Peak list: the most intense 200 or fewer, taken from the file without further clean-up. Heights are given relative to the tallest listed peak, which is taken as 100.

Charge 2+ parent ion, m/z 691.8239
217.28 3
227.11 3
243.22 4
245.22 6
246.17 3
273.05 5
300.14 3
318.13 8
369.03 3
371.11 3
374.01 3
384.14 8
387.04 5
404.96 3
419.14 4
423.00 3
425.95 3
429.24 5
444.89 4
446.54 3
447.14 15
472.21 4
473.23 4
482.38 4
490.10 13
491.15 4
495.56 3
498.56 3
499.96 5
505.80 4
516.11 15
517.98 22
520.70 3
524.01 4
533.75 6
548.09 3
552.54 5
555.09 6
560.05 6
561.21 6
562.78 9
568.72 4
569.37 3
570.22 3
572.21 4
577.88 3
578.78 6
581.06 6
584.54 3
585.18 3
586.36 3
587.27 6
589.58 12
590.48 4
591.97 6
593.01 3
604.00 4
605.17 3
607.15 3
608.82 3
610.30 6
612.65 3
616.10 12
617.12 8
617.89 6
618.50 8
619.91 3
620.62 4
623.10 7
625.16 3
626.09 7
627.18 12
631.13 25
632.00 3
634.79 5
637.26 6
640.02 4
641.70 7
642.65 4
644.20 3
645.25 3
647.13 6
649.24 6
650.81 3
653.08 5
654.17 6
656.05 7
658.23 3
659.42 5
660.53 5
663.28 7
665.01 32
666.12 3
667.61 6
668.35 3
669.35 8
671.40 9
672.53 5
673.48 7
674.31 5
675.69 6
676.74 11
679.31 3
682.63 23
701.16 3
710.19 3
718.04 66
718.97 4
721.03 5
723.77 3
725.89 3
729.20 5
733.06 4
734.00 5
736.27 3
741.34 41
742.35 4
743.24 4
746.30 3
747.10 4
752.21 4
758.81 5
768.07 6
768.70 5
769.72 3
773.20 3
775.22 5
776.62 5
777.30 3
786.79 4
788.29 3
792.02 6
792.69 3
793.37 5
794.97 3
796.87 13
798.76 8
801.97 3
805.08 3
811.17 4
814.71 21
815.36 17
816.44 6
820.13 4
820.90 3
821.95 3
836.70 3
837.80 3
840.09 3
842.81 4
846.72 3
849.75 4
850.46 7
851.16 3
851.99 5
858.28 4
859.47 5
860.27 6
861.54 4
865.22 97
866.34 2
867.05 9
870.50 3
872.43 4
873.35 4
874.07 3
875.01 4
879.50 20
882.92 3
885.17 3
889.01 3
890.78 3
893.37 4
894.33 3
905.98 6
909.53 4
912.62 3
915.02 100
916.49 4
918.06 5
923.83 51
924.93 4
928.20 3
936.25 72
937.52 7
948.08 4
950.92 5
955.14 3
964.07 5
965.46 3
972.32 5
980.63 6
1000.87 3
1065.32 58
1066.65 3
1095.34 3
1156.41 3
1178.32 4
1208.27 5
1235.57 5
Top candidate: FGIEAFSDC(nem)LR (prob. 99%)
Matched intensity: 31%; Cleavages seen: 8 of 10; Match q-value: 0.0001; Protein: D-beta-hydroxybutyrate dehydrogenase, mitochondrial (Bdh1, Q80XN0); Organism: Mus musculus; Measured neutral mass: 1381.633 Da
Peak annotations: y3 at 516.11, y4 at 631.13, y5 at 718.04, y6 at 865.22, y7 at 936.25, y8 at 1065.32, y9^2+ at 589.58, b4 at 447.14, b5 at 517.98, b6 at 665.01, b7 at 752.21, b9 at 1095.34, b6-H2O at 647.13, a5 at 490.10, p-H2O^2+ at 682.63, y4 iso1 at 632.00, b6 iso1 at 666.12, y5 iso1 at 718.97, y6 iso1 at 866.34

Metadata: Enzyme: trypsin. Mass spectrometer Orbitrap Fusion Lumos, fragmentation CID. The fragment scans are low resolution (about ±0.5 m/z).